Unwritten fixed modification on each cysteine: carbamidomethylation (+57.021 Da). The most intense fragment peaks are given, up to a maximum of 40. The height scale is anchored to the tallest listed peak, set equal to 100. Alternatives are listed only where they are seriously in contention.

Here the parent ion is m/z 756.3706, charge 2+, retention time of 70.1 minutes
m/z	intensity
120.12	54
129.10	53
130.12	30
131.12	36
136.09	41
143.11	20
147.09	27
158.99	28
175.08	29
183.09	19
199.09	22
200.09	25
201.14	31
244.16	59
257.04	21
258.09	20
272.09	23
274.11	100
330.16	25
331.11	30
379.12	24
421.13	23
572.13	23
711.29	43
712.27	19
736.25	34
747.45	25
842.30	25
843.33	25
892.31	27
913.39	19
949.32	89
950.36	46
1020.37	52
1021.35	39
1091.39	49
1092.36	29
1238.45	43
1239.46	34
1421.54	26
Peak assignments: 274.11 is y(2); 949.32 is y(9); 120.12 is immonium F; 1020.37 is y(10); 1091.39 is y(11); 950.36 is y(9) 13C; 1238.45 is y(12) or b(12); 1021.35 is y(10) 13C; 736.25 is y(6); 175.08 is y(1); 1092.36 is y(11) 13C; 892.31 is y(8); 747.45 is precursor-H2O²⁺; 421.13 is b(3); 257.04 is y(2)-NH3
Candidate peptides:
* LCFAAGGVAFEDVR	firm
Modifications: only the fixed ones
Molecular formula: C67H102N18O20S
Monoisotopic mass: 1510.7238 Da
Explained intensity: 48%
From protein: glutathione transferase (A0A913XBA4)
Location: 20-33
Species: Exaiptasia diaphana
Neutral mass: 1510.727 Da

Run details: This sample is of Exaiptasia diaphana origin. The sample: material: host tissue fraction (symbionts removed). The proteins were cleaved with trypsin. The peptide ions were fragmented by HCD; the mass spectrometer was Orbitrap Fusion Lumos. Fragment masses are of low resolution, good to about 0.5 m/z.